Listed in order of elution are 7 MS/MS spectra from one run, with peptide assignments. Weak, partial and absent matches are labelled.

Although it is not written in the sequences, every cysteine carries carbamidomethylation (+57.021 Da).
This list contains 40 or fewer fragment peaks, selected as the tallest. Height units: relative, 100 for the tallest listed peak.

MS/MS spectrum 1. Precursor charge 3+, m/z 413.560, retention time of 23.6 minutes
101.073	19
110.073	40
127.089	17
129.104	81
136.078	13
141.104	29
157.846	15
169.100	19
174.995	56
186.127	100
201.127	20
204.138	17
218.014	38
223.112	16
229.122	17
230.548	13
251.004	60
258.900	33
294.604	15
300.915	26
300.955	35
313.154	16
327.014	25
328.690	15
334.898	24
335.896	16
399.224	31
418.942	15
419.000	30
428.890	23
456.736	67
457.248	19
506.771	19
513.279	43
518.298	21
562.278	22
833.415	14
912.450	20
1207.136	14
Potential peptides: no reliable match

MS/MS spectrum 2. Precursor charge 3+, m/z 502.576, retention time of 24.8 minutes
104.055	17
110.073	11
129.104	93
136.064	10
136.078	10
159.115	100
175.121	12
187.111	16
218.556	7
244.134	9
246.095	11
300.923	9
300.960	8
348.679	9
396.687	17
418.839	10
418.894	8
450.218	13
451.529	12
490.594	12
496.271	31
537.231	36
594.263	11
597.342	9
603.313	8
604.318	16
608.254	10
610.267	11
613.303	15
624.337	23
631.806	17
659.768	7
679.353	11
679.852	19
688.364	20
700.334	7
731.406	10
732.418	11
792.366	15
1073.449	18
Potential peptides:
#1 ERPTETPTSDNMK (tentative, 45%)
Identified fragments:
104.055 → immonium M
396.687 → y7^2
594.263 → y5
613.303 → b5
792.366 → y7

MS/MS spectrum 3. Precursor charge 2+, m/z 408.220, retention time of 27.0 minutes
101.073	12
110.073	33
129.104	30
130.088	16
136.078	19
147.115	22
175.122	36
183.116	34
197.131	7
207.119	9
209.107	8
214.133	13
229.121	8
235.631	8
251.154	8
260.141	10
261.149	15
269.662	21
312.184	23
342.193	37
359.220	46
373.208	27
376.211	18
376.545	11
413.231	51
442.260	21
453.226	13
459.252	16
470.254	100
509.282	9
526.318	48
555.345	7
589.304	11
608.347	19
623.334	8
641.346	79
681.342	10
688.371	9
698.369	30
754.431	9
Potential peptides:
#1 MTLGTHR (tentative, 55%)
Identified fragments:
110.073 → immonium H
175.122 → y1
235.631 → y4^2
312.184 → y2
413.231 → y3
453.226 → y4-NH3
470.254 → y4
Probably co-isolated: RGQQIDLTHR, charge 3, m/z 408.56; its peaks: b2 214.133, b3 342.193, y4 526.318, y5 641.346, b6 698.369, y6 754.431

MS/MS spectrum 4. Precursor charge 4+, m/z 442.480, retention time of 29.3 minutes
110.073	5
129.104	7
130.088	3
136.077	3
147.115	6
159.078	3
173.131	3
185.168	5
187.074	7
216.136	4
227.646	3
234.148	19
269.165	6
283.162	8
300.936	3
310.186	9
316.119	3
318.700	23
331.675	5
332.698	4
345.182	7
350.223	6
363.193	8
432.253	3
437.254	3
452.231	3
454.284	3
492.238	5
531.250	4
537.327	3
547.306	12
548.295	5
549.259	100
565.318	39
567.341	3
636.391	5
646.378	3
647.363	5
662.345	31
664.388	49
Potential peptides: none found

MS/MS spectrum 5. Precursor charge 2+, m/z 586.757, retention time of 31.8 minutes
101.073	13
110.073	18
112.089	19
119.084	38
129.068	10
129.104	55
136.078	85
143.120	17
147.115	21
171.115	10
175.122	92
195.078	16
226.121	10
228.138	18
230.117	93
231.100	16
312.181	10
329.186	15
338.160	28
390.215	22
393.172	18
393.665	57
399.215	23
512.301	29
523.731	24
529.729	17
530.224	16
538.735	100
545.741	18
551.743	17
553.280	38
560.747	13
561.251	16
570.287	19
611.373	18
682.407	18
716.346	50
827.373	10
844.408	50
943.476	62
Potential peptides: unidentified

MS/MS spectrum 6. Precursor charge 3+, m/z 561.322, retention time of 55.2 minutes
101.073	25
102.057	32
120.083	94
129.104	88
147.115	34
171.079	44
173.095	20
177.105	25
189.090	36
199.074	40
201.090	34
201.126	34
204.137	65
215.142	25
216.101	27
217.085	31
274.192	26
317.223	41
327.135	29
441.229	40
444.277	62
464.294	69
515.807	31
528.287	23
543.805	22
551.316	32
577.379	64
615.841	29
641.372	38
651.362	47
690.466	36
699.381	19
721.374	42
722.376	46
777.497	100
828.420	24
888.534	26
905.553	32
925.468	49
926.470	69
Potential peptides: no confident match

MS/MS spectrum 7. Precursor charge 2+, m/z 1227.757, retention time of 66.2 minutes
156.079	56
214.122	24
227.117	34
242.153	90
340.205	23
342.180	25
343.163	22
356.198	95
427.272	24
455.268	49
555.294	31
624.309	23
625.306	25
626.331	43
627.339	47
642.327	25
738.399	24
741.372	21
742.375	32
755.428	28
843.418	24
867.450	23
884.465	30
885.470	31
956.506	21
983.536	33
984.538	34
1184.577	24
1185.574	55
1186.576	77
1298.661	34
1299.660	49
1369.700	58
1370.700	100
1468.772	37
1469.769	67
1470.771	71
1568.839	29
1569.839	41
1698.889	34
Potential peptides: unassigned

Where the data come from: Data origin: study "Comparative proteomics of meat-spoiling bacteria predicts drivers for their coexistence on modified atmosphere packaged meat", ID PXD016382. Sample details: material: bacterial cells; medium: meat simulation medium; time: exponential growth phase. Digestion was done with trypsin. Spectra were acquired by HCD fragmentation; the instrument was Q Exactive HF-X.